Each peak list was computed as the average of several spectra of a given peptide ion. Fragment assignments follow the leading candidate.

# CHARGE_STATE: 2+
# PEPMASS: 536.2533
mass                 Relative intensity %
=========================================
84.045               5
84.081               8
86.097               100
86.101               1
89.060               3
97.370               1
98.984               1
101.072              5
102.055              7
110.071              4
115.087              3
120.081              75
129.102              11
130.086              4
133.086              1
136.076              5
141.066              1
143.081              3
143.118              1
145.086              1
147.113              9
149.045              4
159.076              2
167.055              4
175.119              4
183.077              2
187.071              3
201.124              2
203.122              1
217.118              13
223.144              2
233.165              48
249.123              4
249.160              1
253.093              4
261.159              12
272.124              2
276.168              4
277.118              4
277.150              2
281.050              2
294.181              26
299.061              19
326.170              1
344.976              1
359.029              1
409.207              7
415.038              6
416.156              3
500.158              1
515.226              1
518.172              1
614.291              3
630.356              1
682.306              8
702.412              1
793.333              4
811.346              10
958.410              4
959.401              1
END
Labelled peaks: 147.113 (y1 +K) | 294.181 (y2 +F) | 409.207 (y3 +N(deam)) | 682.306 (y6 +GSE) | 811.346 (y7 +E) | 958.410 (y8 +F) | 261.159 (b2 +LF) | 129.102 (y1-H2O) | 130.086 (y1-NH3) | 276.168 (y2-H2O) | 793.333 (y7-H2O) | 233.165 (a2) | 159.076 (int EG-CO) | 187.071 (int EG) | 249.123 (int FE-CO) | 277.118 (int FE) | 84.045 (E-H2O immonium) | 84.081 (K-NH3 immonium) | 86.097 (L/I immonium) | 102.055 (E immonium) | 120.081 (F immonium) | 959.401 (y8 13C)
Candidate: LFEGSEN(deam)FK, near certain, 99%
Chemical formula: C49H70N10O17
Backbone bonds with an ion: 6 of 8
Source protein: ADP-L-glycero-D-manno-heptose-6-epimerase (hldD, P67910)
Residues: 200-208

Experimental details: Sample source (organism): Escherichia coli. The method of fragmentation was HCD.